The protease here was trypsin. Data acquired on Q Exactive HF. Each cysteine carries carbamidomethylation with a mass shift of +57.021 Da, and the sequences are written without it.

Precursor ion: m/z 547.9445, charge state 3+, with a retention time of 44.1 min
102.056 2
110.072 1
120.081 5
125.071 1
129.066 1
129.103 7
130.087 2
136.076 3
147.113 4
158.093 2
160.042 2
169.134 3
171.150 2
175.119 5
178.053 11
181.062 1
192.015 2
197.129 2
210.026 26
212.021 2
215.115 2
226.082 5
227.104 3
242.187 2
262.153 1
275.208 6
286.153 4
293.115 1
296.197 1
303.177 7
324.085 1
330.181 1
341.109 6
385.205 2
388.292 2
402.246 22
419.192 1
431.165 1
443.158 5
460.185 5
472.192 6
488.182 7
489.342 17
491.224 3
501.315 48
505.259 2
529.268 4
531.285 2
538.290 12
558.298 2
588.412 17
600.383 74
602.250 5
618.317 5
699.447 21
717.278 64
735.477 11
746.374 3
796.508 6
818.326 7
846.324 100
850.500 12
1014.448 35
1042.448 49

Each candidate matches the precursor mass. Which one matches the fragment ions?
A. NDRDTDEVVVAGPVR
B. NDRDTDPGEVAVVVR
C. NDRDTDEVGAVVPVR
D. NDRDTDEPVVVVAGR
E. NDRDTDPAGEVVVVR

Answer: D

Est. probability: 0.99
Ion assignments:
y1: 175.119
y3: 303.177
y4: 402.246
y5: 501.315
y6: 600.383
y7: 699.447
y8: 796.508
b5: 602.250
b6: 717.278
b7: 846.324
b8²⁺: 472.192
b9: 1042.448
y1-NH3: 158.093
y2-NH3: 215.115
y3-NH3: 286.153
b5-NH3²⁺: 293.115
a7: 818.326
a9: 1014.448
internal-AG: 129.066
internal-PV-CO: 169.134
internal-PV: 197.129
internal-EP: 227.104
internal-PVV: 296.197
immonium E: 102.056